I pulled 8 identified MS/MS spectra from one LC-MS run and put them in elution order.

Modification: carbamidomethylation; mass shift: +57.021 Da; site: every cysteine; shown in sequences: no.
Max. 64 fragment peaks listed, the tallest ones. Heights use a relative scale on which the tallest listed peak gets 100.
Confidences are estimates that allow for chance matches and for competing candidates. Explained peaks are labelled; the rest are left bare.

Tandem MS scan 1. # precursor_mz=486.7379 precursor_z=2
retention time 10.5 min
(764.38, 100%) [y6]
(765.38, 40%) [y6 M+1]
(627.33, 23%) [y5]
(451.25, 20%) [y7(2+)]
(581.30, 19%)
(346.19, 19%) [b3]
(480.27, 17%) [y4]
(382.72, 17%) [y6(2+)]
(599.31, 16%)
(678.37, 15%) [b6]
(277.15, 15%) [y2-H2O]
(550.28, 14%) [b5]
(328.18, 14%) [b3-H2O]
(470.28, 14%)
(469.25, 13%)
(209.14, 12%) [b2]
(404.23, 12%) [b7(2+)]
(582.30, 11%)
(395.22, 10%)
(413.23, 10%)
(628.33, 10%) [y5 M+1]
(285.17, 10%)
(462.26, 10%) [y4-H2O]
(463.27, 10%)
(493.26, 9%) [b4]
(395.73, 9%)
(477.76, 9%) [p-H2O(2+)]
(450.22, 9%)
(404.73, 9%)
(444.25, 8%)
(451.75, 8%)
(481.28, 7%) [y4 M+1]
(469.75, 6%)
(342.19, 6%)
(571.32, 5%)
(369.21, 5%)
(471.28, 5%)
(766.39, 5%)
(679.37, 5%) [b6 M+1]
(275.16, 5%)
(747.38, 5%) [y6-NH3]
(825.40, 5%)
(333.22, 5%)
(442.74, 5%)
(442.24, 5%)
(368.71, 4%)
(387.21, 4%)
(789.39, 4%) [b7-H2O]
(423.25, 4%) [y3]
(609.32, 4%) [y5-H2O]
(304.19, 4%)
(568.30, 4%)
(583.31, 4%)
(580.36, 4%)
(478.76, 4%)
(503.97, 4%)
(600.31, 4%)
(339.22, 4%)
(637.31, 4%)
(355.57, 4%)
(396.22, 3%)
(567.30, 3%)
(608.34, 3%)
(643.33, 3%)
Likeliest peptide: AHHFGKEF 99%
Calculated mass: 971.4613 Da
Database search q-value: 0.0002
Source protein: Hemoglobin subunit beta (HBB, P68871)
Location: 116-123

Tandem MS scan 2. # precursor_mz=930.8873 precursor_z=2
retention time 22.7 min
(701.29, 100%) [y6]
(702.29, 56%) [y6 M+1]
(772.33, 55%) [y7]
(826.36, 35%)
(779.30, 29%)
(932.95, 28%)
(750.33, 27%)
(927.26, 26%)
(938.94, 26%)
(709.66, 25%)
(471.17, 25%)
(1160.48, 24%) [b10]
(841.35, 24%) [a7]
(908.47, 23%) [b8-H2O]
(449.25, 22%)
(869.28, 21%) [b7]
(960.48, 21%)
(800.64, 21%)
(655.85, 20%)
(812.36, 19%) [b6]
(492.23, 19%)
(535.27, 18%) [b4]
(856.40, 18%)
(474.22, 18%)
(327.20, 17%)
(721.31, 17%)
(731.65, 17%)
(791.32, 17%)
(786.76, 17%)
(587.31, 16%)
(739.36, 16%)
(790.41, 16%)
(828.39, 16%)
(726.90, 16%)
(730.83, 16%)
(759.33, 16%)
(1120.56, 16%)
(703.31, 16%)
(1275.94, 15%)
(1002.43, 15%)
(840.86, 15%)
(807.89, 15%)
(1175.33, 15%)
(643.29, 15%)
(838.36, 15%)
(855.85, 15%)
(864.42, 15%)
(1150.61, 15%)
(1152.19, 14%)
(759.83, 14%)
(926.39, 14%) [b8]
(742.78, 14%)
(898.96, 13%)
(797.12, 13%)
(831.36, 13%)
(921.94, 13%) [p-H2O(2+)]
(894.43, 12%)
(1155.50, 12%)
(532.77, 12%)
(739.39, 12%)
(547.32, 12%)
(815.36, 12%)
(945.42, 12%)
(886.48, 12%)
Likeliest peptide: KYQDNYGGYAPSDGYY 90%
Calculated mass: 1859.7639 Da
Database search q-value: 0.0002
Source protein: Synaptic vesicle glycoprotein 2B (SV2B, Q7L1I2)
Location: 5-20

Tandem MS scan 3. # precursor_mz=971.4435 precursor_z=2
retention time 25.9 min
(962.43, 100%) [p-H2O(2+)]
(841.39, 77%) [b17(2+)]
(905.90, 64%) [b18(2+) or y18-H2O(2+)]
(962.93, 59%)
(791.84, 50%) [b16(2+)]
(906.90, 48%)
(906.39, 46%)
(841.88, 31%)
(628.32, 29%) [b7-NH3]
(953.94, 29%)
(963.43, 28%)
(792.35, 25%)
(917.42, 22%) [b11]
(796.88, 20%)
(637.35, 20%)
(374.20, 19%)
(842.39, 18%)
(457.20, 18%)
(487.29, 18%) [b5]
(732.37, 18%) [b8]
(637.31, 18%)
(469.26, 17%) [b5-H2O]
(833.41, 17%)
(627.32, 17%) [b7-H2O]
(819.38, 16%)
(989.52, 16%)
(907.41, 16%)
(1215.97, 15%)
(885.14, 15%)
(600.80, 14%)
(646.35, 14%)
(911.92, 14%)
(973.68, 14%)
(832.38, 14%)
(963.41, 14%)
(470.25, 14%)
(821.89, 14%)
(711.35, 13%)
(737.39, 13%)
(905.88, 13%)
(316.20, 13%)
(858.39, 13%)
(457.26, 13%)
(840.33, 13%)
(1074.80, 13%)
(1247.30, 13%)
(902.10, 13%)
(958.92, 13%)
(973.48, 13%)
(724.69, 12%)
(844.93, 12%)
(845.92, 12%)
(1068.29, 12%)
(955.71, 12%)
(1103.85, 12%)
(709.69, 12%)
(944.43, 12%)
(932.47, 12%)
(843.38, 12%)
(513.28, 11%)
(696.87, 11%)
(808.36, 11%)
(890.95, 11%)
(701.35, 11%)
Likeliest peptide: LNSTAGTSGGAYDHSYVEL 90%
Calculated mass: 1940.8752 Da
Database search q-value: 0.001
Source protein: Heterogeneous nuclear ribonucleoprotein H2 (HNRNPH2, P55795)
Location: 361-379

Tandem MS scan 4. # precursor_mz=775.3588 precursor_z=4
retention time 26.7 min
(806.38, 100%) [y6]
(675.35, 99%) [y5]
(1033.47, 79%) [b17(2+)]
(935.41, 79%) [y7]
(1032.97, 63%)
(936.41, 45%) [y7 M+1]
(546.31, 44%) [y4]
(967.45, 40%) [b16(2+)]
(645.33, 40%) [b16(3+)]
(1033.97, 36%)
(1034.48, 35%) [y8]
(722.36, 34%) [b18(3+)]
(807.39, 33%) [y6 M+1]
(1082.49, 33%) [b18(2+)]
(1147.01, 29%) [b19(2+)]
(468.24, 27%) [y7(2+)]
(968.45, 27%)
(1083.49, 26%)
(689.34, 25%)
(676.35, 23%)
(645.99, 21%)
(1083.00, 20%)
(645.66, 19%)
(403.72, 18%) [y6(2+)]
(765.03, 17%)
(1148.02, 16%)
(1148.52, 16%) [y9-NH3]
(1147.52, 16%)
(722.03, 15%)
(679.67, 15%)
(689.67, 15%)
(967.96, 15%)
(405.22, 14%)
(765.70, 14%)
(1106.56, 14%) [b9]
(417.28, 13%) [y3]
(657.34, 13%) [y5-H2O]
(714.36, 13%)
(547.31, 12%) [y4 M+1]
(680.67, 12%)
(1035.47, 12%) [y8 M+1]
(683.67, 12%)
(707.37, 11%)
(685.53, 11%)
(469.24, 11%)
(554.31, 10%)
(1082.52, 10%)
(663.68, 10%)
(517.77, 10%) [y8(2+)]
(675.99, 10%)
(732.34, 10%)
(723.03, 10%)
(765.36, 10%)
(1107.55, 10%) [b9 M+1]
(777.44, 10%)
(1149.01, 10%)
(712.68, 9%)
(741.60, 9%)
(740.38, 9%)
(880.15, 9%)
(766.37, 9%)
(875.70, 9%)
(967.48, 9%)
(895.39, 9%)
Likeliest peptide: TKELEKVYDPKNEEDDMVEMEEERL 90%
Calculated mass: 3097.4108 Da
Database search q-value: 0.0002
Source protein: Nucleobindin-2 (NUCB2, P80303)
Location: 271-295

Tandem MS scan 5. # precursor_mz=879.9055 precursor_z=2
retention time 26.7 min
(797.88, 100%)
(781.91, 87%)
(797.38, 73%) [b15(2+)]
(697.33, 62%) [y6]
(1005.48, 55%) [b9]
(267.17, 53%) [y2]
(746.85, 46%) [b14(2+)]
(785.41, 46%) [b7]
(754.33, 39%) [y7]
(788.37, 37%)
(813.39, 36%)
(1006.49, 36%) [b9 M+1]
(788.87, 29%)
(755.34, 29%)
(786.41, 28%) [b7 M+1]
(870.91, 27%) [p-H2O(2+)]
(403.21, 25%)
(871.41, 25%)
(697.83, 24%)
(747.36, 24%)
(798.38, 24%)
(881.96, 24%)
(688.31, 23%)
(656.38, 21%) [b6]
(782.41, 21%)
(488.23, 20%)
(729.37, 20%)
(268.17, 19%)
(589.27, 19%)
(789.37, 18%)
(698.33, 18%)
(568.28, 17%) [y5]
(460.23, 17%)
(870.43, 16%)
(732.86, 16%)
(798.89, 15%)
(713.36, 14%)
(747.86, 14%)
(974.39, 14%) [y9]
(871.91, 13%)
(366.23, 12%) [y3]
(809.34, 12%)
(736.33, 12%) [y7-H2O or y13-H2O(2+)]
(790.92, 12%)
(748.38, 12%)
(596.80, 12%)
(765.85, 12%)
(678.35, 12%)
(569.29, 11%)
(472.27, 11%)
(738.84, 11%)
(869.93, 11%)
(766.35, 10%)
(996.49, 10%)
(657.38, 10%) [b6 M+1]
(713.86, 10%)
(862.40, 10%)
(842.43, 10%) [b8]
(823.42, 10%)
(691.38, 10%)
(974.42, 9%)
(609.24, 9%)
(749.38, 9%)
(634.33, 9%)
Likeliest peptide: GLVKEEEGYGESDVTF 99%
Calculated mass: 1757.7996 Da
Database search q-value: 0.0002
Source protein: Synemin (SYNM, O15061)
Location: 782-797

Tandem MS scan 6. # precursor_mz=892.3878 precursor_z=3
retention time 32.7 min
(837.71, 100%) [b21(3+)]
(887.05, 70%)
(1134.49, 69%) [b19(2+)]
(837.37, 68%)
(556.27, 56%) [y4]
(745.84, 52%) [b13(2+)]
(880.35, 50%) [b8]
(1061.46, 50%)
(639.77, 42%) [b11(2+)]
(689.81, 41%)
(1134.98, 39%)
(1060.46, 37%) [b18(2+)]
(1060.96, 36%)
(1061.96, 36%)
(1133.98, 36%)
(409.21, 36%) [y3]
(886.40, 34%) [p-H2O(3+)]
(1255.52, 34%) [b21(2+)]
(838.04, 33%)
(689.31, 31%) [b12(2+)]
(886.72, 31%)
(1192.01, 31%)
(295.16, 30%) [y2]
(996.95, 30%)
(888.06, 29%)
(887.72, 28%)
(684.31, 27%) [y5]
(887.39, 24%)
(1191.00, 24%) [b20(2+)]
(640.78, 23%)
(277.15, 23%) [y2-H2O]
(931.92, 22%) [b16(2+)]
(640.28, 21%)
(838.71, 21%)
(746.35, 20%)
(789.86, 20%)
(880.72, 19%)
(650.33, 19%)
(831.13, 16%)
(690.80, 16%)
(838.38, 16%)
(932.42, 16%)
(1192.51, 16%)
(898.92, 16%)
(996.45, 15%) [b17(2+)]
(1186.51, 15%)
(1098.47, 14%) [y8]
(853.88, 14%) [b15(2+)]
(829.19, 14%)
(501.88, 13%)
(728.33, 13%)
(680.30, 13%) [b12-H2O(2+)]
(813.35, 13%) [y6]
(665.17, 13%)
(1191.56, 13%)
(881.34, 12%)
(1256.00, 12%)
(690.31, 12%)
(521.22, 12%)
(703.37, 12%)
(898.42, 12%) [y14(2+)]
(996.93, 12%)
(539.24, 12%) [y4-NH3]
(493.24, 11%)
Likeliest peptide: SHEENGPEPDWVLSEREQFNEF 99%
Calculated mass: 2674.1572 Da
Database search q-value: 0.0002
Source protein: Reticulocalbin-1 (RCN1, Q15293)
Location: 234-255

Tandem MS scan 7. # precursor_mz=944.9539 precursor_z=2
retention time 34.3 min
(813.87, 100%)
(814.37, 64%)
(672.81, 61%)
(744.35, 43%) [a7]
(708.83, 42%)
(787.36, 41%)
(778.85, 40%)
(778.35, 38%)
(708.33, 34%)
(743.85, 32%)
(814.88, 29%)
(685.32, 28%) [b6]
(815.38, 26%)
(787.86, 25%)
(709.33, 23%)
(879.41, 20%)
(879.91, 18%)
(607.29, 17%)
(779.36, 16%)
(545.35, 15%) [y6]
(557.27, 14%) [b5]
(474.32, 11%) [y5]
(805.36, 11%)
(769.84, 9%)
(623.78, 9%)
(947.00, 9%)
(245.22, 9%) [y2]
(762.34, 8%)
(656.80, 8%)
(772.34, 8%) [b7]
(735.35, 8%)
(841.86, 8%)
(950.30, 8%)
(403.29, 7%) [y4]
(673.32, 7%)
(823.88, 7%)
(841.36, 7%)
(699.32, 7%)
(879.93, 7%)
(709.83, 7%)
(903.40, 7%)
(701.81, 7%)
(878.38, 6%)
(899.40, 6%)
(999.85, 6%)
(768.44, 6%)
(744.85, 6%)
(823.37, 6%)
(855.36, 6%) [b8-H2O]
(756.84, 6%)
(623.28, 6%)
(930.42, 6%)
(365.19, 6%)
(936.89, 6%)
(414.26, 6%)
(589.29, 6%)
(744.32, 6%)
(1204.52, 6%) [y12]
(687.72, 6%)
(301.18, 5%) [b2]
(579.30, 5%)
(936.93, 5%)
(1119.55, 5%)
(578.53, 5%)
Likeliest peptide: NWQGAQSTQDEVAASAIL 90%
Calculated mass: 1887.8963 Da
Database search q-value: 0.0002

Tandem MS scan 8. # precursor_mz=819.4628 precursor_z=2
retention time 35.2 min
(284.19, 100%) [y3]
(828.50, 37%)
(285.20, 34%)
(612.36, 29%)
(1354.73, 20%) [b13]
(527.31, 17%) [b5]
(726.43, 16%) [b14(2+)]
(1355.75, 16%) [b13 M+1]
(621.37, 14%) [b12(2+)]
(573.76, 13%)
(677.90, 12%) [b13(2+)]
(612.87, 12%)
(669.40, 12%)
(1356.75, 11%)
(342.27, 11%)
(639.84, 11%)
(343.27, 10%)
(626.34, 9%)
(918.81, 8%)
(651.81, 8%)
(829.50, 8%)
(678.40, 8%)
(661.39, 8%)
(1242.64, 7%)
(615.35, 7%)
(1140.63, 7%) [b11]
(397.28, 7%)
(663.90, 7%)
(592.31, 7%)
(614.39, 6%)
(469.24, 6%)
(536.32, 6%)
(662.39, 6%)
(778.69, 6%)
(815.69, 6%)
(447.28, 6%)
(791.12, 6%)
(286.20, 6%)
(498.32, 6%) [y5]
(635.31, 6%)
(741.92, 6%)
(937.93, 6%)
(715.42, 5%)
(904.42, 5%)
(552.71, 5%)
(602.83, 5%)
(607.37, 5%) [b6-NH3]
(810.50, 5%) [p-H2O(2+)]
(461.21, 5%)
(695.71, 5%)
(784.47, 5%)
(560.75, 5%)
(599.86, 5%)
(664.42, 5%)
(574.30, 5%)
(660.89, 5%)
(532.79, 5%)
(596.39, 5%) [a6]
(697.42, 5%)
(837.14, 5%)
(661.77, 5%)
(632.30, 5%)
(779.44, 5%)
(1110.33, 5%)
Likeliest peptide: LGDQIPKFAVATLPPA 90%
Calculated mass: 1636.9188 Da
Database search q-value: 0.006
Source protein: Proteasome subunit beta type-6 (PSMB6, P28072)
Location: 224-239

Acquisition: Material from Homo sapiens was analysed. Sample conditions: material: neural retina; clinical group: healthy (no visual impairment). Digestion was done with chymotrypsin. MS/MS acquired on timsTOF Pro 2. Low-resolution MS/MS; allow 0.5 m/z on fragment masses.